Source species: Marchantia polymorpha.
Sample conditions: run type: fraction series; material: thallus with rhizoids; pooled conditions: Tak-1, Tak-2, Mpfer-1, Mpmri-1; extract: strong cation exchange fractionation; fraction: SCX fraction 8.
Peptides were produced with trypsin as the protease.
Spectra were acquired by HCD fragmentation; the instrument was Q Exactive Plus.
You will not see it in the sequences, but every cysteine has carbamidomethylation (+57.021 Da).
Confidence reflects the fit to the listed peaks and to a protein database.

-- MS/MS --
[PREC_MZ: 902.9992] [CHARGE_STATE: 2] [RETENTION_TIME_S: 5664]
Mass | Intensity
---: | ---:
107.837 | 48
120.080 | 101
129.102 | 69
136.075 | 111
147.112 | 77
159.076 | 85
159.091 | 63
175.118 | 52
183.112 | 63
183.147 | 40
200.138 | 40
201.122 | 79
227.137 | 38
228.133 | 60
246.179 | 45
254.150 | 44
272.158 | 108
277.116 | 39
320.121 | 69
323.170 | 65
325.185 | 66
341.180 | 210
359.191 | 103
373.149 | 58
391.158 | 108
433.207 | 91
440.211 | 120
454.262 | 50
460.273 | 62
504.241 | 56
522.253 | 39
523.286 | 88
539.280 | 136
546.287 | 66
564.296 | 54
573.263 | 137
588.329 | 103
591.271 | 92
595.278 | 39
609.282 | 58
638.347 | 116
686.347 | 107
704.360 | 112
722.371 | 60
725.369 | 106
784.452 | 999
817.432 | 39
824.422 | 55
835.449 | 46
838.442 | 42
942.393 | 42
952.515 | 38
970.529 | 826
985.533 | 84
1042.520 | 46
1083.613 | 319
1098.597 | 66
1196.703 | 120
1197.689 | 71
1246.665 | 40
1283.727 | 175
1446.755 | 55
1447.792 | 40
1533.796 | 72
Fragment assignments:
ion	m/z
y1 +K	147.112
y2 +V	246.179
y4 +DV	460.273
y5 +Q	588.329
y7 +PV	784.452
y8 +W	970.529
y9 +L	1083.613
y10 +L	1196.703
y11 +S	1283.727
b2 +SA	159.076
b3 +I	272.158
b4 +S	359.191
b5 +Y	522.253
b6 +S	609.282
b7 +L	722.371
b8 +L	835.449
y1-H2O	129.102
y8-H2O	952.515
b3-H2O	254.150
b4-H2O	341.180
b5-H2O	504.241
b6-H2O	591.271
b7-H2O	704.360
b8-H2O	817.432
internal-IS-H2O	183.112
internal-VQ-CO	200.138
internal-IS	201.122
internal-VQ	228.133
internal-PVQ	325.185
internal-PVQD	440.211
internal-PVQDV	539.280
internal-PVQDVV	638.347
immonium Y	136.075
immonium W	159.091
Proposed peptide: SAISYSLLWPVQDVVK, probability 99%
Mass error: +3.7 ppm
Explained intensity: 71%
Cleavages seen: 12 of 15
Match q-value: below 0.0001
Observed mass: 1803.984 Da